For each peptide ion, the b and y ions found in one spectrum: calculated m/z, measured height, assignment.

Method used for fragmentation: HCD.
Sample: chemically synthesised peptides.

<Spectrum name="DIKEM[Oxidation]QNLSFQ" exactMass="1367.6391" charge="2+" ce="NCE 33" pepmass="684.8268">
<mz>147.076 229.118 294.145 357.213 381.177 381.179 438.200 486.256 494.261 494.742 538.258 611.792 633.291 761.350 875.393 988.477 1075.509 1140.535 1222.577</mz>
<y>100 7 48 2 6 6 6 5 1 4 3 1 5 5 7 3 3 2 1</y>
<ion>"y1" "b2" "y2" "b3" "y3" "b6^2+" "b7^2+" "b4" "y4" "b8^2+" "b9^2+" "b10^2+" "b5" "b6" "b7" "b8" "b9" "y9" "b10"</ion>
</Spectrum>

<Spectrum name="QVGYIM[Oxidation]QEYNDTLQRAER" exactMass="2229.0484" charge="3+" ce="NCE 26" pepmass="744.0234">
<mz>175.119 228.134 285.156 437.249 448.219 494.762 551.784 633.315 697.837 708.339 761.866 835.384 873.490 891.926 973.457 1001.968 1051.502</mz>
<y>7 12 2 13 3 3 2 12 18 2 35 90 3 53 10 100 8</y>
<ion>"y1" "b2" "b3" "y7^2+" "b4" "y8^2+" "y9^2+" "y10^2+" "y11^2+" "b6" "y12^2+" "y13^2+" "y7" "y14^2+" "y15^2+" "y16^2+" "y17^2+"</ion>
</Spectrum>

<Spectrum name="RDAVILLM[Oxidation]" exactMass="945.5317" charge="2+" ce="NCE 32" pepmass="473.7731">
<mz>166.053 272.135 278.166 279.137 334.708 343.172 392.221 442.241 505.305 555.325 668.409 781.493</mz>
<y>100 2 1 35 1 2 2 12 1 49 70 29</y>
<ion>"y1" "b2" "b5^2+" "y2" "b6^2+" "b3" "y3" "b4" "y4" "b5" "b6" "b7"</ion>
</Spectrum>

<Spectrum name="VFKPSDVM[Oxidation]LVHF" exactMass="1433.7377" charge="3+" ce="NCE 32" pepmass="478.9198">
<mz>166.086 247.144 303.145 402.214 515.298 530.760 594.808 662.333 674.351 773.419 963.460 1060.513</mz>
<y>44 9 100 24 25 35 21 27 34 16 11 42</y>
<ion>"y1" "b2" "y2" "y3" "y4" "y9^2+" "y10^2+" "y5" "b6" "b7" "y8" "y9"</ion>
</Spectrum>

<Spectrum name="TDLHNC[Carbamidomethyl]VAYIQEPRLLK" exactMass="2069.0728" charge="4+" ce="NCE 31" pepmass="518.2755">
<mz>147.113 217.082 260.197 291.138 313.721 371.153 420.687 442.272 456.206 467.225 498.814 580.345 580.979 581.268 615.864 618.673 626.435 657.016 665.398 741.298 745.413 755.477 802.435 840.367 883.536 911.404 996.620 1159.683</mz>
<y>15 21 6 3 12 19 8 24 2 9 66 64 12 8 87 13 85 9 7 61 4 55 10 14 100 12 28 4</y>
<ion>"y1" "b2" "y2" "b5^2+" "y5^2+" "b6^2+" "b7^2+" "y7^2+" "b8^2+" "b4" "y8^2+" "y9^2+" "y14^3+" "b5" "y10^2+" "y15^3+" "y5" "y16^3+" "y11^2+" "b6" "y12^2+" "y6" "y13^2+" "b7" "y7" "b8" "y8" "y9"</ion>
</Spectrum>

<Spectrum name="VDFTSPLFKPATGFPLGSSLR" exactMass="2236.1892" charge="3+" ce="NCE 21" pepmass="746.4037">
<mz>175.119 215.103 362.171 365.216 438.751 463.219 518.279 519.289 550.251 601.830 602.324 632.373 665.878 681.359 729.425 739.412 754.893 760.388 795.954 803.419 844.480 887.996 933.515 938.520 975.504 1012.054 1069.568 1202.653 1508.778</mz>
<y>2 9 8 47 6 11 3 10 15 8 7 5 7 8 54 6 11 4 4 4 100 32 6 25 18 17 8 4 5</y>
<ion>"y1" "b2" "b3" "y7^2+" "y8^2+" "b4" "b9^2+" "y5" "b5" "y12^2+" "b11^2+" "y6" "y13^2+" "b13^2+" "y7" "y14^2+" "b14^2+" "b7" "y15^2+" "b15^2+" "y16^2+" "y17^2+" "y9" "y18^2+" "b19^2+" "y19^2+" "y20^2+" "y12" "b14"</ion>
</Spectrum>

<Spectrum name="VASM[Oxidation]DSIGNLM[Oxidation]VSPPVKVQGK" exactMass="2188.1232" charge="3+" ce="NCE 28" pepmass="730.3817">
<mz>147.113 171.113 204.134 258.145 332.193 378.242 405.180 426.769 431.261 470.285 519.819 520.207 559.356 593.337 607.239 649.879 658.425 706.900 720.323 735.411 755.477 777.345 791.953 835.469 852.530 891.388 892.982 929.476 939.562 966.500 1004.472 1010.016 1038.631 1045.535 1151.507 1185.666 1250.576 1298.750 1469.814</mz>
<y>3 38 10 11 7 4 4 51 8 17 5 7 9 11 5 9 1 8 7 71 19 2 27 35 100 12 54 1 45 9 11 30 22 10 5 7 1 2 2</y>
<ion>"y1" "b2" "y2" "b3" "y3" "y7^2+" "b4" "y8^2+" "y4" "y9^2+" "y10^2+" "b5" "y5" "y11^2+" "b6" "y12^2+" "y6" "y13^2+" "b7" "y14^2+" "y7" "b8" "y15^2+" "y16^2+" "y8" "b9" "y17^2+" "b18^2+" "y9" "y18^2+" "b10" "y19^2+" "y10" "y20^2+" "b11" "y11" "b12" "y12" "y14"</ion>
</Spectrum>

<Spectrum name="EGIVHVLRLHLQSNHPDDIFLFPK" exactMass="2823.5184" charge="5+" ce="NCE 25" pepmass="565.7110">
<mz>147.113 187.071 244.166 252.663 326.197 391.234 504.318 546.292 557.623 578.657 651.386 687.692 715.359 725.387 730.732 741.931 779.388 879.497 994.524</mz>
<y>10 4 59 6 10 34 38 100 14 6 33 13 16 14 5 7 8 11 4</y>
<ion>"y1" "b2" "y2" "y4^2+" "y5^2+" "y3" "y4" "y9^2+" "y14^3+" "b15^3+" "y5" "b18^3+" "y12^2+" "b19^3+" "y18^3+" "b13^2+" "y13^2+" "y7" "y8"</ion>
</Spectrum>